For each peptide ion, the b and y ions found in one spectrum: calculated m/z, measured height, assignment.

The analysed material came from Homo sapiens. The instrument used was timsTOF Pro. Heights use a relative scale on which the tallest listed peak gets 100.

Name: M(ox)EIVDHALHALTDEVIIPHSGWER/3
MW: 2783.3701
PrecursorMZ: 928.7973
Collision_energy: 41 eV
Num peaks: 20
434.71 10 y7++
489.24 39 b4+
491.25 47 y8++
531.76 55 b9++
547.26 47 y4+
634.29 34 y5+
674.34 18 b12++
771.35 45 y6+
796.37 40 b14++
812.36 38 b7+
845.91 66 b15++
868.41 54 y7+
902.45 72 b16++
930.47 86 y16++
958.99 30 b17++
981.49 29 y8+
1091.06 42 y19++
1094.57 58 y9+
1198.11 100 y21++
1538.76 18 y13+

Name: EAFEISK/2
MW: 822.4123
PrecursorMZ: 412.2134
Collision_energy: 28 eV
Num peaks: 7
234.14 100 y2+
347.23 46 y3+
348.16 22 b3+
476.27 34 y4+
477.20 54 b4+
623.34 56 y5+
694.38 57 y6+

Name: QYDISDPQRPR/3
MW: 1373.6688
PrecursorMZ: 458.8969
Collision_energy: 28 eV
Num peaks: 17
272.17 21 y2+
278.67 41 y4++
292.13 26 b2+
327.20 100 y5++
384.71 43 y6++
407.16 28 b3+
428.23 39 y7++
428.27 4 y3+
484.77 40 y8++
520.24 20 b4+
542.28 41 y9++
556.33 34 y4+
623.81 62 y10++
653.38 41 y5+
768.41 35 y6+
855.44 22 y7+
1083.55 22 y9+

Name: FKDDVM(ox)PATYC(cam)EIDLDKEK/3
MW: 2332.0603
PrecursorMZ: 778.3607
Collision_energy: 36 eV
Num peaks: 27
391.20 100 b3+
404.25 75 y3+
425.19 60 b7++
506.22 20 b4+
511.24 54 b9++
519.28 59 y4+
575.28 58 y9++
592.77 89 b10++
605.29 68 b5+
632.36 62 y5+
656.81 79 y10++
672.78 57 b11++
707.33 72 y11++
747.39 77 y6+
752.33 67 b6+
791.38 64 y13++
851.36 36 b14++
860.47 49 y7+
920.42 45 b8+
989.51 14 y8+
1021.47 45 b9+
1029.46 68 y17++
1029.46 53 b17++
1093.98 32 b18++
1149.55 59 y9+
1184.53 36 b10+
1413.66 35 y11+

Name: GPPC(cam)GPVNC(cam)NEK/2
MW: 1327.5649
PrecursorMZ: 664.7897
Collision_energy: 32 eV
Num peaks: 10
252.13 92 b3+
412.16 64 b4+
550.23 75 y4+
664.27 85 y5+
665.31 96 b7+
763.34 11 y6+
860.39 58 y7+
917.41 100 y8+
1077.45 57 y9+
1174.50 58 y10+

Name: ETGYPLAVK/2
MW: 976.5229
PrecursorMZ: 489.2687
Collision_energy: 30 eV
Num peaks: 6
317.22 44 y3+
430.30 70 y4+
527.36 100 y5+
690.42 65 y6+
747.44 89 y7+
848.49 24 y8+

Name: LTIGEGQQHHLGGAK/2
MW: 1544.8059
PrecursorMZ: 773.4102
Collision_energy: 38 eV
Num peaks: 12
332.19 100 y4+
445.28 54 y5+
514.29 69 b5+
582.34 17 y6+
719.39 40 y7+
847.45 77 y8+
964.48 35 b9+
975.51 36 y9+
1032.53 73 y10+
1214.63 31 b11+
1218.60 59 y12+
1432.73 27 y14+